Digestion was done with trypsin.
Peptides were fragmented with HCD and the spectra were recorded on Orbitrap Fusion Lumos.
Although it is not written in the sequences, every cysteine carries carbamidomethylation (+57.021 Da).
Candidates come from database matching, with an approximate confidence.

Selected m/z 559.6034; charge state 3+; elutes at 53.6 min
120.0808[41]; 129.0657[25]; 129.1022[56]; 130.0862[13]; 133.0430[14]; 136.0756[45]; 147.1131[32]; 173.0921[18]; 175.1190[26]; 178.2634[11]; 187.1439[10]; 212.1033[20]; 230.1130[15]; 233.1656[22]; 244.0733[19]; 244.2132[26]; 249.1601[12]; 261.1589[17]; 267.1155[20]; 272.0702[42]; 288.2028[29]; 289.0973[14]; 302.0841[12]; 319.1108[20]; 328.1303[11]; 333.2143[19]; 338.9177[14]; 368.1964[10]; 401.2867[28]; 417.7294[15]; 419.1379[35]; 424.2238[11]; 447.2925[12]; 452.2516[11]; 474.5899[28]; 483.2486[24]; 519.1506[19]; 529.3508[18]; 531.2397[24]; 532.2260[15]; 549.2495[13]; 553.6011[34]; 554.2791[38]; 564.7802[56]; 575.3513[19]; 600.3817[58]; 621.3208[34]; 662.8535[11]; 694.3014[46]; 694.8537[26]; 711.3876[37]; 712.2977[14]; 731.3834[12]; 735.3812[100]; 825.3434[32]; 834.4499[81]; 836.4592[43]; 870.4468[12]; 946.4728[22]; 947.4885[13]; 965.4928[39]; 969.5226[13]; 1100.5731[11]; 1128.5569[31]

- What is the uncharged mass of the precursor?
  1675.788 Da, which is the difference m/z − 1.00728 multiplied by 3.

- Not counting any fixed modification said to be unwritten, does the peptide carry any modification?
  The answer is no.

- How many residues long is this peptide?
  It has 13 residues.

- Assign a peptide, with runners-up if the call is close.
  1. QCFLYMVCQTAKK | 0.99

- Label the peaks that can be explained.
  147.1131 is y1; 447.2925 is y4; 575.3513 is y5; 735.3812 is y6; 368.1964 is y6²⁺; 834.4499 is y7; 417.7294 is y7²⁺; 965.4928 is y8; 483.2486 is y8²⁺; 1128.5569 is y9; 564.7802 is y9²⁺; 621.3208 is y10²⁺; 694.8537 is y11²⁺; 289.0973 is b2; 549.2495 is b4; 129.1022 is y1-H2O; 130.0862 is y1-NH3; 947.4885 is y8-H2O; 272.0702 is b2-NH3; 419.1379 is b3-NH3; 531.2397 is b4-H2O; 532.2260 is b4-NH3; 694.3014 is b5-H2O; 825.3434 is b6-H2O; 553.6011 is precursor-H2O³⁺; 173.0921 is int. TA; 212.1033 is int. QT-H2O; 230.1130 is int. QT; 233.1656 is int. FL-CO; 261.1589 is int. FL; 424.2238 is int. FLY; 120.0808 is immonium F; 133.0430 is immonium C(cam); 136.0756 is immonium Y

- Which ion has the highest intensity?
  Ion y6 is the peak at m/z 735.3812: the last 6 residues (CQTAKK), charge 1+.

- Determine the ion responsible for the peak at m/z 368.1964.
  The annotation at m/z 368.1964 is y6²⁺, which stands for the last 6 residues (CQTAKK), charge 2+.

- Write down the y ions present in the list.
  y1, y4, y5, y6, y7, y8, y9, y10 and y11.

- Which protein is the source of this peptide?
  Glycine N-acyltransferase-like protein Keg1 (Keg1, Q9DCY0), residues 129 to 141.